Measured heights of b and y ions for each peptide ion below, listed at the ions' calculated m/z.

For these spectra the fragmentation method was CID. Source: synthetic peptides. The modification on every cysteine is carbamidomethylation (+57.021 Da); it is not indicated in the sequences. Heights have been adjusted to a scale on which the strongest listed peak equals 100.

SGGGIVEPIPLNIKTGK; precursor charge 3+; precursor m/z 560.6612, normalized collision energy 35
259.104,4 b4+
372.188,16 b5+
435.774,5 y8++
471.256,4 b6+
540.842,12 y10++
600.299,2 b7+
605.364,9 y11++
654.898,100 y12++
711.440,4 y13++
739.951,3 y14++
768.461,9 y15++
796.972,1 y16++
810.436,1 b9+
870.541,3 y8+

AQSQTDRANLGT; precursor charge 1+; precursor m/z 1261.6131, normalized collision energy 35
516.241,1 b5+
631.268,100 b6+
746.379,6 y7+
787.369,25 b7+
847.427,5 y8+
858.406,7 b8+
972.449,12 b9+
975.485,6 y9+
1062.517,15 y10+
1085.533,9 b10+
1142.555,32 b11+
1190.576,1 y11+

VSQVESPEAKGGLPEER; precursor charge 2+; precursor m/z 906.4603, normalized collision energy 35
304.162,12 y2+
315.166,7 b3+
414.235,5 b4+
433.204,1 y3+
478.762,2 y9++
530.257,57 y4+
543.277,6 b5+
585.293,1 b12++
591.809,9 y11++
630.309,4 b6+
635.325,21 y12++
643.341,10 y5+
690.362,4 b14++
700.362,27 y6+
727.362,2 b7+
749.381,23 y14++
757.384,85 y7+
813.410,16 y15++
819.404,2 b16++
856.405,21 b8+
885.479,33 y8+
927.442,11 b9+
956.516,35 y9+
1055.537,5 b10+
1085.559,6 y10+
1112.558,6 b11+
1169.580,5 b12+
1182.611,100 y11+
1269.643,68 y12+
1282.664,32 b13+
1398.686,27 y13+
1497.754,8 y14+
1508.759,11 b15+
1637.802,6 b16+

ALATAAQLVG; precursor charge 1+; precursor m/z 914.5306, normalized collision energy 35
499.287,2 b6+
627.346,7 b7+
659.372,1 y7+
730.409,1 y8+
740.430,44 b8+
839.499,100 b9+

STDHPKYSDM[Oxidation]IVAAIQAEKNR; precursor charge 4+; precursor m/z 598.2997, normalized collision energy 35
175.119,1 y1+
189.087,1 b2+
209.132,2 y3++
273.653,1 y4++
289.162,4 y2+
309.172,3 y5++
367.212,2 y10+++
373.201,4 y6++
404.907,2 y11+++
415.196,2 b7++
417.257,10 y3+
429.743,11 y7++
431.192,2 b11+++
441.173,14 b4+
453.919,3 y12+++
458.712,3 b8++
464.215,1 b12+++
465.262,10 y8++
487.894,2 b13+++
492.261,6 y13+++
500.780,32 y9++
511.573,3 b14+++
516.225,24 b9++
521.272,3 y14+++
538.226,2 b5+
546.299,20 y4+
549.268,6 b15+++
550.315,83 y10++
575.626,4 y15+++
589.743,27 b10++
591.954,2 b16+++
606.857,21 y11++
617.337,36 y5+
618.324,14 y16+++
646.285,18 b11++
650.675,100 y17+++
658.647,1 b18+++
666.321,4 b6+
680.374,31 y12++
695.819,15 b12++
701.346,2 b19+++
731.338,16 b13++
734.704,29 y19+++
737.888,3 y13++
739.360,4 b20+++
745.395,21 y6+
766.856,22 b14++
768.386,6 y20+++
781.404,8 y14++
823.398,11 b15++
829.384,1 b7+
858.479,4 y7+
862.935,20 y15++
887.427,3 b16++
916.416,3 b8+
922.946,1 b17++
926.983,4 y16++
929.516,3 y8+
975.509,4 y17++
987.467,4 b18++
1000.553,3 y9+
1031.443,3 b9+
1099.622,1 y10+

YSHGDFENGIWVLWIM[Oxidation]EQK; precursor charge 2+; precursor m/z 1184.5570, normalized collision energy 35
404.214,1 y3+
445.183,3 b4+
504.196,3 b9++
551.249,13 y4+
560.210,4 b5+
560.738,1 b10++
624.826,3 y9++
653.778,7 b11++
664.333,10 y5+
681.368,1 y10++
703.312,4 b12++
707.278,10 b6+
831.421,6 y13++
836.321,18 b7+
850.413,38 y6+
852.894,6 b14++
904.956,6 y14++
909.436,8 b15++
950.364,13 b8+
962.469,7 y15++
963.497,55 y7+
982.954,3 b16++
990.980,4 y16++
1007.385,7 b9+
1047.475,6 b17++
1059.509,45 y17++
1062.565,14 y8+
1103.025,20 y18++
1111.504,11 b18++
1120.469,100 b10+
1248.645,41 y9+
1306.549,13 b11+
1361.729,3 y10+
1405.617,31 b12+
1418.750,21 y11+
1518.701,27 b13+
1532.793,10 y12+
1661.836,4 y13+
1704.781,11 b14+
1808.904,4 y14+
1817.865,14 b15+
1923.931,1 y15+
1964.900,4 b16+
1980.952,7 y16+

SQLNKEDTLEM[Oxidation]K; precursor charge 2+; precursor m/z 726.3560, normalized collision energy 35
216.098,17 b2+
294.148,39 y2+
329.182,16 b3+
408.198,3 b7++
423.191,17 y3+
441.200,2 y7++
443.225,12 b4+
458.722,1 b8++
505.247,2 y8++
515.264,2 b9++
536.275,17 y4+
562.269,16 y9++
571.320,13 b5+
579.786,8 b10++
618.811,88 y10++
637.323,98 y5+
653.303,9 b11++
682.840,22 y11++
700.362,43 b6+
752.349,32 y6+
815.389,100 b7+
881.392,74 y7+
916.437,15 b8+
1009.487,36 y8+
1029.521,30 b9+
1123.530,59 y9+
1158.564,83 b10+
1236.614,34 y10+
1305.599,18 b11+

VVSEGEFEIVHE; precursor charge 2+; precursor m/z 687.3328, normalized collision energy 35
199.144,3 b2+
285.119,13 y2+
286.176,6 b3+
384.188,10 y3+
387.195,1 y6++
415.219,7 b4+
472.240,2 b5+
480.227,2 y8++
497.272,28 y4+
544.748,4 y9++
588.264,40 y10++
601.283,10 b6+
613.806,18 b11++
626.314,20 y5+
637.799,15 y11++
748.351,7 b7+
773.383,30 y6+
877.394,16 b8+
902.425,12 y7+
959.447,46 y8+
990.478,8 b9+
1088.490,13 y9+
1089.546,16 b10+
1175.521,100 y10+
1226.605,2 b11+

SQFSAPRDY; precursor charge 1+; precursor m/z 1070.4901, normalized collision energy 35
521.235,3 b5+
550.262,26 y4+
621.299,15 y5+
708.331,11 y6+
774.389,28 b7+
855.400,11 y7+
889.416,100 b8+
983.458,2 y8+

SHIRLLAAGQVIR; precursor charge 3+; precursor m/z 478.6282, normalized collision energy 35
175.119,7 y1+
225.098,24 b2+
247.645,5 b4++
258.169,3 y4++
286.679,2 y5++
288.203,11 y2+
304.187,16 b5++
322.198,5 y6++
338.182,12 b3+
357.716,4 y7++
360.729,41 b6++
387.271,28 y3+
396.248,54 b7++
414.259,2 y8++
431.767,45 b8++
460.277,19 b9++
470.801,4 y9++
494.283,4 b4+
515.330,17 y4+
524.307,14 b10++
548.851,17 y10++
572.352,56 y5+
573.841,25 b11++
605.393,100 y11++
607.367,9 b5+
630.383,6 b12++
643.389,40 y6+
673.923,4 y12++
714.426,35 y7+
720.452,11 b6+
791.489,15 b7+
827.510,3 y8+
862.526,6 b8+
919.547,2 b9+

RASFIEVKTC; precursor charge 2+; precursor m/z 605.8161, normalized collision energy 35
179.048,5 y1+
228.146,5 b2+
280.096,39 y2+
402.224,1 b7++
408.191,27 y3+
462.246,3 b4+
466.272,6 b8++
492.247,2 y8++
507.260,25 y4+
516.795,73 b9++
527.766,3 y9++
575.330,19 b5+
636.302,5 y5+
704.373,53 b6+
803.441,70 b7+
931.536,100 b8+
983.487,1 y8+
1032.584,6 b9+
1054.524,2 y9+

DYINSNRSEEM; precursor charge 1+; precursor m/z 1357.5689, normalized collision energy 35
765.320,1 y6+
852.352,2 y7+
863.401,5 b7+
950.433,2 b8+
966.395,1 y8+
1079.479,14 y9+
1208.518,18 b10+
1242.542,100 y10+

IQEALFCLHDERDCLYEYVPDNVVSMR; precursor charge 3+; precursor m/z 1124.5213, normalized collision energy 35
371.193,1 b3+
393.191,1 y3+
442.230,2 b4+
459.229,1 y8++
492.260,2 y4+
555.314,2 b5+
702.382,2 b6+
705.371,22 y6+
756.867,2 b12++
814.380,6 b13++
820.398,3 y7+
862.413,3 b7+
894.396,6 b14++
917.451,100 y8+
950.938,17 b15++
975.497,3 b8+
1008.469,4 y16++
1016.519,23 y9+
1032.469,26 b16++
1072.991,37 y17++
1096.991,48 b17++
1112.556,6 b9+
1130.504,2 y18++
1178.522,48 b18++
1179.583,63 y10+
1199.034,23 y19++
1227.583,42 b10+
1255.576,11 y20++
1276.583,2 b20++
1308.625,13 y11+
1334.096,8 b21++
1335.591,15 y21++
1356.625,4 b11+
1409.125,32 y22++
1440.652,3 b23++
1465.667,14 y23++
1471.689,9 y12+
1490.186,2 b24++
1501.186,3 y24++
1565.707,17 y25++
1584.773,2 y13+
1627.753,2 b13+
1629.736,1 y26++
1744.803,4 y14+

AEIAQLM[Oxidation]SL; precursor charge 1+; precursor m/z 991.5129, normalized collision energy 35
314.171,6 b3+
366.169,3 y3+
385.208,8 b4+
479.253,24 y4+
513.267,17 b5+
607.312,23 y5+
626.351,55 b6+
678.349,42 y6+
773.386,100 b7+
791.433,38 y7+
860.418,94 b8+
920.476,2 y8+